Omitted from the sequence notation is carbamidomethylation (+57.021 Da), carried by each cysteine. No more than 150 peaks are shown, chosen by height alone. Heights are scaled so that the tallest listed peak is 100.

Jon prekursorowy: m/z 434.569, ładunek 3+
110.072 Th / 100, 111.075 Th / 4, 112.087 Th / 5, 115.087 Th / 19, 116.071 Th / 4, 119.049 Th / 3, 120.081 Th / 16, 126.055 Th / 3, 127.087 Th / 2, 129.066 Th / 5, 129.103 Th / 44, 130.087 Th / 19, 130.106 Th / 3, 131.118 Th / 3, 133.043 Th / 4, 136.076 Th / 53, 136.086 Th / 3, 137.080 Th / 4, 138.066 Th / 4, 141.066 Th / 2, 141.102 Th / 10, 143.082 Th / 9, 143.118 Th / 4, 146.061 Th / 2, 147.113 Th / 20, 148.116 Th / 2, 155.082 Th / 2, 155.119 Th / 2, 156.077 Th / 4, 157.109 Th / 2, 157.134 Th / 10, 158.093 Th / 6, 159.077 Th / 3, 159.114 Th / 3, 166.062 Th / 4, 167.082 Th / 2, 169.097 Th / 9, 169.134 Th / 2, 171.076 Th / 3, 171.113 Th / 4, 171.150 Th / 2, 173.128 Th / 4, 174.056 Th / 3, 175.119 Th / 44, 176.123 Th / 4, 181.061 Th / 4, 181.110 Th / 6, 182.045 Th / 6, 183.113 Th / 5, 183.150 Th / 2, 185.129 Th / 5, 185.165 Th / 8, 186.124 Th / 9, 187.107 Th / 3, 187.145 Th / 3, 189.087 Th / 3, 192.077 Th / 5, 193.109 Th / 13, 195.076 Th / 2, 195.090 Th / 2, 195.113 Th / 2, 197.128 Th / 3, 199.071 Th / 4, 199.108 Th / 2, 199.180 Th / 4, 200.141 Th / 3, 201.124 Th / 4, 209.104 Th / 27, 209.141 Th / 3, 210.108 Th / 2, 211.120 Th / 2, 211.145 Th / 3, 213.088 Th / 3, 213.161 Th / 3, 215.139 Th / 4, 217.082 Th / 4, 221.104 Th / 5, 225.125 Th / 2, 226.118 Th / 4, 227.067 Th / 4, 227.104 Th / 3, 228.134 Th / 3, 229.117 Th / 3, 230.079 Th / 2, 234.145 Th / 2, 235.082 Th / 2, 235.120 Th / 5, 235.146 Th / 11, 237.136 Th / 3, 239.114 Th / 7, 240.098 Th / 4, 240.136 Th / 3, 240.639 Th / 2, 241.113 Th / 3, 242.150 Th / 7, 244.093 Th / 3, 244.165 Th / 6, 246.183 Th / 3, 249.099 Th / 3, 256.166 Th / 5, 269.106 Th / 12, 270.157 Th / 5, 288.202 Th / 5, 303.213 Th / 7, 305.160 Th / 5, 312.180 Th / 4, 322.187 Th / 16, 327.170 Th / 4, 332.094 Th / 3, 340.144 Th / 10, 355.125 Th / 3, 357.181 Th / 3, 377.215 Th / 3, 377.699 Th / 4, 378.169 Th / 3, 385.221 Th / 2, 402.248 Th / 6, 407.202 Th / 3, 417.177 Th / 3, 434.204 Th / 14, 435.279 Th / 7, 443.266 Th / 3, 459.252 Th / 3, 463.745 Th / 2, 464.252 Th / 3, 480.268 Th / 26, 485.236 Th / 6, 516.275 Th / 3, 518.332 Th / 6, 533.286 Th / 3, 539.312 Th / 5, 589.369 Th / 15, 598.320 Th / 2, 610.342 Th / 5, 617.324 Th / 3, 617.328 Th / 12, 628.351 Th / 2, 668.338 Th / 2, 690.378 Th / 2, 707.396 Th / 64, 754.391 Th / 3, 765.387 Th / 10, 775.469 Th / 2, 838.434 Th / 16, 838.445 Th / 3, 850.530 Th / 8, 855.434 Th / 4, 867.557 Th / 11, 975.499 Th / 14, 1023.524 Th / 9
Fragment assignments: 175.119 (y(1)) | 288.202 (y(2)) | 402.248 (y(3)) | 539.312 (y(4)) | 270.157 (y(4) 2+) | 610.342 (y(5)) | 707.396 (y(6)) | 838.434 (y(7)) | 975.499 (y(8)) | 143.082 (b(2)) | 256.166 (b(3)) | 157.109 (y(1)-H2O) | 158.093 (y(1)-NH3) | 385.221 (y(3)-NH3) | 690.378 (y(6)-NH3) | 115.087 (a(2)) | 322.187 (int LAH) | 340.144 (int AHM) | 533.286 (int PAHNI) | 110.072 (immonium H) | 112.087 (immonium R-NH3) | 111.075 (immonium H isotope) | 176.123 (y(1) isotope)
Putative IDs:
  AALAHMPAHNIR - near certain
Mods: none | Matched intensity: 33% | Backbone bonds with an ion: 10 of 11 | Measured neutral mass: 1300.685 Da

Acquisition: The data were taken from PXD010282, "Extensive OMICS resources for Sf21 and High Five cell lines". Organisms in this study: Spodoptera frugiperda and Trichoplusia ni. Experimental condition: strain: Sf21; material: cells; extract: tryptic peptides, high pH reversed-phase prefractionated; method: MaxQuant Andromeda peak list, HCD FTMS. Enzymatic digestion was performed using trypsin. Fragment peaks have been charge-reduced to 1+ wherever their charge could be determined.